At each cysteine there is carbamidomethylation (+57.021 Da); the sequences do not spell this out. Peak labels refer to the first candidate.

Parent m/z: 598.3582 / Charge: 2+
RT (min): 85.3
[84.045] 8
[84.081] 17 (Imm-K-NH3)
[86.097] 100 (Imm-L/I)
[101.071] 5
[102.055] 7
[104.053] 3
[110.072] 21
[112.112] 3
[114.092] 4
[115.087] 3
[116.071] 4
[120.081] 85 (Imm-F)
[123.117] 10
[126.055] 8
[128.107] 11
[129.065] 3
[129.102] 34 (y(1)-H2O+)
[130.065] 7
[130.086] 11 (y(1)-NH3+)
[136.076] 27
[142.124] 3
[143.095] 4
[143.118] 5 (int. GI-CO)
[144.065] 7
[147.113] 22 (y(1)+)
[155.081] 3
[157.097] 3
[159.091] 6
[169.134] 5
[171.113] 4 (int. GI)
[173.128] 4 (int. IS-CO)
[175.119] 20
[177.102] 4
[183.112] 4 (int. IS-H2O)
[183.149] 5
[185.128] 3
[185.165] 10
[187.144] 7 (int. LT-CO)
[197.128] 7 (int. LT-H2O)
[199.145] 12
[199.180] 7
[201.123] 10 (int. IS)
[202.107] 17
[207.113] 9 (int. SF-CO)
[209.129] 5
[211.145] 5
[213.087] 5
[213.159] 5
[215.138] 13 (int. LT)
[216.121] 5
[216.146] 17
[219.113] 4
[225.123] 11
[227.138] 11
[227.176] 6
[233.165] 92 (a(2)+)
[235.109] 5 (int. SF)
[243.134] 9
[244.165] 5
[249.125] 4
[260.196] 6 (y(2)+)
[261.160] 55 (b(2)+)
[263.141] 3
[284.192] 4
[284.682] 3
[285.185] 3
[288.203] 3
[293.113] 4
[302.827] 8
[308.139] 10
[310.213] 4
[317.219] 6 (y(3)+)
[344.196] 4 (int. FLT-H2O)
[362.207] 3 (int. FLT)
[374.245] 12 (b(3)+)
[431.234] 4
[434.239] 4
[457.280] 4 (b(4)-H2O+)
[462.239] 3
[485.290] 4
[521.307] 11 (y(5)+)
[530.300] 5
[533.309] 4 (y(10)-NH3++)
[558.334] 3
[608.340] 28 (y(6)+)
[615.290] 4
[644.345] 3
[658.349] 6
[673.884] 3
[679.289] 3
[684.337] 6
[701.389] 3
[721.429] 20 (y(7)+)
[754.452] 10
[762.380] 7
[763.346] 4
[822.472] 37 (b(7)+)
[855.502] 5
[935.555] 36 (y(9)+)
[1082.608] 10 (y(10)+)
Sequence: IFLTISFGGIK, probability 99%
Chemical formula: C59H94N12O14 | Theoretical neutral mass: 1194.7012 Da | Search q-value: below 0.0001 | Protein match: Disabled homolog 1 (Dab1, P97318) | Location: 85-95 | Neutral mass: 1194.702 Da

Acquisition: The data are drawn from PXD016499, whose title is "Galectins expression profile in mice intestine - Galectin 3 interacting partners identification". Species: Mus musculus. Jejunum enterocyte lysates (Triton X-100/NP40); lactose-agarose pull-down with on-bead trypsin/LysC digestion, or Gal3-His Ni-NTA pull-down, SDS-PAGE band, in-gel digestion, StageTip desalting; nanoLC-MS/MS on Q Exactive HF-X or Orbitrap Fusion. Recorded for this sample: strain: C57BL/6; material: jejunum enterocytes. Enzymatic digestion was performed using trypsin. Fragmentation used: HCD.